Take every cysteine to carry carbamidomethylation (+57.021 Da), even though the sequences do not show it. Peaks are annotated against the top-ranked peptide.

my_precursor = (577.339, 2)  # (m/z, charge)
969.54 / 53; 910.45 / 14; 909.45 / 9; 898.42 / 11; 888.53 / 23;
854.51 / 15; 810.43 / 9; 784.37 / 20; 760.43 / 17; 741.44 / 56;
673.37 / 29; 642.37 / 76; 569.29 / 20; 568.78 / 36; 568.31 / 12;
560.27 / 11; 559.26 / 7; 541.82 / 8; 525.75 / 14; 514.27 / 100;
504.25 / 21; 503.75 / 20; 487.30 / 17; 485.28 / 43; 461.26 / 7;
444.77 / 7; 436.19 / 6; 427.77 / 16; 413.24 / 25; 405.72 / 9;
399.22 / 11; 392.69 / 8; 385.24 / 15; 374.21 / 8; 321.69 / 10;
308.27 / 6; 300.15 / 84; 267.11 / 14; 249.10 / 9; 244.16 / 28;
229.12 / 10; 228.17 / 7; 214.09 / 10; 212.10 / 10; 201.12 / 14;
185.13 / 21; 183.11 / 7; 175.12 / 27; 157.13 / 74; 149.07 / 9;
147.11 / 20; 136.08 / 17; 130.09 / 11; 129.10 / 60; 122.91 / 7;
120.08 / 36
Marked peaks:
m/z 175.12: y1
m/z 514.27: y4
m/z 642.37: y5
m/z 321.69: y5^2
m/z 741.44: y6
m/z 854.51: y7
m/z 427.77: y7^2
m/z 969.54: y8
m/z 485.28: y8^2
m/z 541.82: y9^2
m/z 185.13: b2
m/z 300.15: b3
m/z 413.24: b4
m/z 157.13: a2
m/z 201.12: ID-CO internal
m/z 212.10: PN internal
m/z 228.17: VK internal
m/z 229.12: ID internal
Proposed sequence: AIDLVKPNQR - 99%
Chemical formula: C50H88N16O15
Monoisotopic mass: 1152.6615 Da
Protein: Alpha-catenin-like protein hmp-1 (hmp-1, P90947)
Taxon: Caenorhabditis elegans

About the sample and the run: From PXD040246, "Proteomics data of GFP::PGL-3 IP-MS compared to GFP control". organism=Caenorhabditis elegans. Sample details: material: embryos; treatment: heat stress (26 °C); extract: GFP-Trap immunoprecipitation. The protease used was trypsin. Setup: Orbitrap Exploris 480, HCD.